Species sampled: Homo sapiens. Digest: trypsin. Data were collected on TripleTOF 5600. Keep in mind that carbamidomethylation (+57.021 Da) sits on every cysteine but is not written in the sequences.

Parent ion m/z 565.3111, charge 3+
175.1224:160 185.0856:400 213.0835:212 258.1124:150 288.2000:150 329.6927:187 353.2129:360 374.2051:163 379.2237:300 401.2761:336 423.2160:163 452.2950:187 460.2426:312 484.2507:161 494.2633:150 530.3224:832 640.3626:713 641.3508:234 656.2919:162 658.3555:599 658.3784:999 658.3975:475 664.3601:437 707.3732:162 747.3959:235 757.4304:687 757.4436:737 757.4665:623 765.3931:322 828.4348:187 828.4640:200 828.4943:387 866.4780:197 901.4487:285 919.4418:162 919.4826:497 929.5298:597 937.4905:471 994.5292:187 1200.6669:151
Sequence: DPPLAAVTTAVQELLR
Match probability: 99%
Modifications: none; Molecular formula: C75H128N20O24; Mass error: -17.4 ppm; Bond coverage: 12 of 15; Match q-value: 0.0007; Species: Homo sapiens
Identified fragments:
  530.3224 y4
  640.3626 y5-H2O
  757.4665 y6
  929.5298 y8
  919.4826 b10-H2O
  658.3975 y5
  937.4905 b10
  664.3601 b7
  828.4943 y7
  353.2129 internal PLAA
  401.2761 y3
  765.3931 b8
  379.2237 y6++
  747.3959 b8-H2O
  641.3508 y5-NH3
  213.0835 b2
  866.4780 b9
  329.6927 y5++
  423.2160 b4
  175.1224 y1
  1200.6669 y11
  288.2000 y2
  494.2633 b5